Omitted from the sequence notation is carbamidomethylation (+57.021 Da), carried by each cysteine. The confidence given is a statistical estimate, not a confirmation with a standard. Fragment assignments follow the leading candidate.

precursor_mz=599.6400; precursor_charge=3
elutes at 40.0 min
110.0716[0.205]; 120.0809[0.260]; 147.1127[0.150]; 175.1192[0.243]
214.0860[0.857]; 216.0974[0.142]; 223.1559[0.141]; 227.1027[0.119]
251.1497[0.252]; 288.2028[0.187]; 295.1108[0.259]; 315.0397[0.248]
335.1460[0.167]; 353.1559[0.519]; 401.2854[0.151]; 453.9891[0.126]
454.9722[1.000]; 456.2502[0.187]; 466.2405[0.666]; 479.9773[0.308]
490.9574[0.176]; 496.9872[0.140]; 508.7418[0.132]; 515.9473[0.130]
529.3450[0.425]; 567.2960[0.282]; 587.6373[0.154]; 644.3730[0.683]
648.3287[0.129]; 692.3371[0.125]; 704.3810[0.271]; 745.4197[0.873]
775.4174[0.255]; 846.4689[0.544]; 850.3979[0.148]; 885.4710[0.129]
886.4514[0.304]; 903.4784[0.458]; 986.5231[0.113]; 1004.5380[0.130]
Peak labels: 110.0716 (Imm-H), 175.1192 (y1), 216.0974 (b2), 223.1559 (internal HL-CO), 227.1027 (internal PE), 251.1497 (internal HL), 288.2028 (y2), 335.1460 (b3-H2O), 353.1559 (b3), 401.2854 (y3), 466.2405 (b4), 529.3450 (y4), 644.3730 (y5), 692.3371 (b6), 745.4197 (y6), 846.4689 (y7), 850.3979 (b8), 986.5231 (y9-H2O), 1004.5380 (y9)
ID: SQHLPETGTTTDQLLR (confident)
Mods: none | Formula: C75H125N23O28 | Mass error: -4.6 ppm | Protein's organism: Homo sapiens | Measured neutral mass: 1795.898 Da

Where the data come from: The analysed material came from Homo sapiens. The fragments were produced by HCD.